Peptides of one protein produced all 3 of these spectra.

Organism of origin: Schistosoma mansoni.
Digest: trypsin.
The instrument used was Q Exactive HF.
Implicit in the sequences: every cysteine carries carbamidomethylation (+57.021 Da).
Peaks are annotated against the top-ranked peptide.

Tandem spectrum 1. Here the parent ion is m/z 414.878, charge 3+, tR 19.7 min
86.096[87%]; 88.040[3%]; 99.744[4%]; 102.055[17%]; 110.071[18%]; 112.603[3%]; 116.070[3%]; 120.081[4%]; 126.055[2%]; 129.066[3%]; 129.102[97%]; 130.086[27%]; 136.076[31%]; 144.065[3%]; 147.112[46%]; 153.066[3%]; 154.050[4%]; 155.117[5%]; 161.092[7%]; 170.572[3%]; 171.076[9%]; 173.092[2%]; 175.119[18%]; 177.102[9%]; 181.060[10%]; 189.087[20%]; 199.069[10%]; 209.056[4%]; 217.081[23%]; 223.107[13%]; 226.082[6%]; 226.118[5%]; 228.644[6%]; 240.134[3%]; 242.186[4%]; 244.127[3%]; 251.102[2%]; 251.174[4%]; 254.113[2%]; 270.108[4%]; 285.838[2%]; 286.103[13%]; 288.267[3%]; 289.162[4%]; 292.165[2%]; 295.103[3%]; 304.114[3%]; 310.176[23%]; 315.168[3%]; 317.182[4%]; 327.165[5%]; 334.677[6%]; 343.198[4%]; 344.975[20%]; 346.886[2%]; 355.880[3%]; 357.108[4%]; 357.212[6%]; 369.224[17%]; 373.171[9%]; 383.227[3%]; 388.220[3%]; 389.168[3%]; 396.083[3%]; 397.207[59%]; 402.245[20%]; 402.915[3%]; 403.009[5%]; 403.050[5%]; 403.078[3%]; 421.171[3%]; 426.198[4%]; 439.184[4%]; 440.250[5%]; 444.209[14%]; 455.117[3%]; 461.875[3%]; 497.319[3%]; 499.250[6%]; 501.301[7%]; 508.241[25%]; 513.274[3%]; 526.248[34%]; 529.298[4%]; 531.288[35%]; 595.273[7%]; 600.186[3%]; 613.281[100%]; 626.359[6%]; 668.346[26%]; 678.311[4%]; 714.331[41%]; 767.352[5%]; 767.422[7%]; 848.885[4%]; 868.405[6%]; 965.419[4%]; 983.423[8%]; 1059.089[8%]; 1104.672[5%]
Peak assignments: 147.11 [y1+]; 310.18 [y2+]; 397.21 [y3+]; 526.25 [y4+]; 613.28 [y5+]; 714.33 [y6+]; 242.19 [b2+]; 357.21 [b3+]; 529.30 [b5+]; 129.10 [y1-H2O+]; 130.09 [y1-NH3+]; 292.17 [y2-H2O+]; 508.24 [y4-H2O+]; 595.27 [y5-H2O+]; 767.35 [y7-H2O+]; 868.41 [y8-H2O+]; 983.42 [y9-H2O+]; 440.25 [b4-H2O+]; 501.30 [a5+]; 161.09 [internal TS-CO]; 171.08 [internal TS-H2O]; 173.09 [internal TA]; 189.09 [internal TS]; 199.07 [internal DT-H2O]; 217.08 [internal DT]; 223.11 [internal SY-CO]; 244.13 [internal KD]; 251.10 [internal SY]; 286.10 [internal SES-H2O]; 304.11 [internal SES]; 389.17 [internal DTAT]; 86.10 [immonium L/I]; 88.04 [immonium D]; 102.06 [immonium E]; 136.08 [immonium Y]
Likeliest peptide: LKDTATSESYK (0.99)

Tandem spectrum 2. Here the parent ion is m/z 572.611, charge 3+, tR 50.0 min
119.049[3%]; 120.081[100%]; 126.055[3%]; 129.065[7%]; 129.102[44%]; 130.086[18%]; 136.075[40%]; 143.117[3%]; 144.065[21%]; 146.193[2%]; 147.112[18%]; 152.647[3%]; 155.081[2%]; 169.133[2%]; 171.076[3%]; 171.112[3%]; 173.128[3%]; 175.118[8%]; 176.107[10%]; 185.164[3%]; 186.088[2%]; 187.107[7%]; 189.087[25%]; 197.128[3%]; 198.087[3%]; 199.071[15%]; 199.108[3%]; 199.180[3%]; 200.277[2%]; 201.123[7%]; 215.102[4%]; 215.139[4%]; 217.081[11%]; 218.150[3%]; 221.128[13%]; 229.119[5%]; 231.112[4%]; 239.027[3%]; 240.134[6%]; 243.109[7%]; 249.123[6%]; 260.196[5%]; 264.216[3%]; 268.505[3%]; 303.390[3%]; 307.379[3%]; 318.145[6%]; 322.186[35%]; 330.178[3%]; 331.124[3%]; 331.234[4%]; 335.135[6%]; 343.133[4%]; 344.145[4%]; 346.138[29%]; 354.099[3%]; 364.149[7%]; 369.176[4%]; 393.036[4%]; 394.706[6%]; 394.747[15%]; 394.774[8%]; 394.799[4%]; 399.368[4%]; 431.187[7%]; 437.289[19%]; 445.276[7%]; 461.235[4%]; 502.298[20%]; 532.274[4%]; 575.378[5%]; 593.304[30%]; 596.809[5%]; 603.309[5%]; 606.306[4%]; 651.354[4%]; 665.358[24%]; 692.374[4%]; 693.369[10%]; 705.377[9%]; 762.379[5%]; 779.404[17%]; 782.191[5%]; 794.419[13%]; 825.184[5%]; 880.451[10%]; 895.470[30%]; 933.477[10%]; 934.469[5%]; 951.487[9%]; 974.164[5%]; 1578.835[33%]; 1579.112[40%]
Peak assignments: 147.11 [y1+]; 260.20 [y2+]; 331.23 [y3+]; 445.28 [y4+]; 502.30 [y5+]; 665.36 [y6+]; 779.40 [y7+]; 880.45 [y8+]; 951.49 [y9+]; 217.08 [b2+]; 364.15 [b3+]; 129.10 [y1-H2O+]; 130.09 [y1-NH3+]; 762.38 [y7-NH3+]; 933.48 [y9-H2O+]; 934.47 [y9-NH3+]; 199.07 [b2-H2O+]; 346.14 [b3-H2O+]; 189.09 [a2+]; 186.09 [internal NA]; 187.11 [internal VS]; 221.13 [internal TF-CO]; 231.11 [internal TF-H2O]; 243.11 [internal GNA]; 249.12 [internal TF]; 335.14 [internal NYG]; 120.08 [immonium F]; 136.08 [immonium Y]
Likeliest peptide: DTFVSSQATNYGNALK (0.99)

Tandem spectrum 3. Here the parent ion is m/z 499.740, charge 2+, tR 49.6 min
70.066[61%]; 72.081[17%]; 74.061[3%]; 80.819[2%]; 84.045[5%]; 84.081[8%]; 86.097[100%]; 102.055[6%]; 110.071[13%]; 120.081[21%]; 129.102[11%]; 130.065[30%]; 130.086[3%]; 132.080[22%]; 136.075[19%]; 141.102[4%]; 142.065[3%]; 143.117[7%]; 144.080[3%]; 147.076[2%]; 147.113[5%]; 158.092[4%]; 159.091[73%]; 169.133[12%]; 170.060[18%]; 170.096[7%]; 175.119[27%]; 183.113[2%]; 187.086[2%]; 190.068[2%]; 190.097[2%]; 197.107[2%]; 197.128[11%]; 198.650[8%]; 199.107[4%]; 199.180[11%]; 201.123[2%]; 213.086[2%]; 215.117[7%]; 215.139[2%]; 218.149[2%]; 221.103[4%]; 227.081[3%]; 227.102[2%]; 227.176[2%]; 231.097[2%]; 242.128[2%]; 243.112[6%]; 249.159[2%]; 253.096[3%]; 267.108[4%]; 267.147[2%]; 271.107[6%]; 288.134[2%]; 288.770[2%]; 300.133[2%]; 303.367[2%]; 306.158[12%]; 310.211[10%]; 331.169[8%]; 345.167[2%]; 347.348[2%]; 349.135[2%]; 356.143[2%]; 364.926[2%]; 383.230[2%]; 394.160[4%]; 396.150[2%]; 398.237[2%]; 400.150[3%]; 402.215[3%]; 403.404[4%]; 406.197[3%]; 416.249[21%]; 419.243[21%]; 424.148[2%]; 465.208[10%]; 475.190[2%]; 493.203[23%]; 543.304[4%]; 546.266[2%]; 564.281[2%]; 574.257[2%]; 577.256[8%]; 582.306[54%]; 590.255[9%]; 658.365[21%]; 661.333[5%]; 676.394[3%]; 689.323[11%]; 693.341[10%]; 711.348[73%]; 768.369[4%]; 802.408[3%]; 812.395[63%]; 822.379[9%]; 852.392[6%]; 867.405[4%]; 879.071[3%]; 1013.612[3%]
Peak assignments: 175.12 [y1+]; 306.16 [y2+]; 419.24 [y3+]; 582.31 [y4+]; 711.35 [y5+]; 812.40 [y6+]; 288.13 [b2+]; 158.09 [y1-NH3+]; 402.22 [y3-NH3+]; 693.34 [y5-H2O+]; 213.09 [internal TE-H2O]; 231.10 [internal TE]; 394.16 [internal TEY]; 406.20 [internal EYL]; 74.06 [immonium T]; 84.05 [immonium E-H2O]; 86.10 [immonium L/I]; 102.06 [immonium E]; 136.08 [immonium Y]; 159.09 [immonium W]
Likeliest peptide: WTEYLMR (0.99)

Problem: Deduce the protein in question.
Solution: Reticulocalbin-3 (A0A3Q0KPD3).

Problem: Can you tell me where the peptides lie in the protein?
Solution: WTEYLMR (126-132), LKDTATSESYK (141-151), DTFVSSQATNYGNALK (302-317).

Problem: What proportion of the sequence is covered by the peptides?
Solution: Sequence coverage is 11% (34 of 322 residues).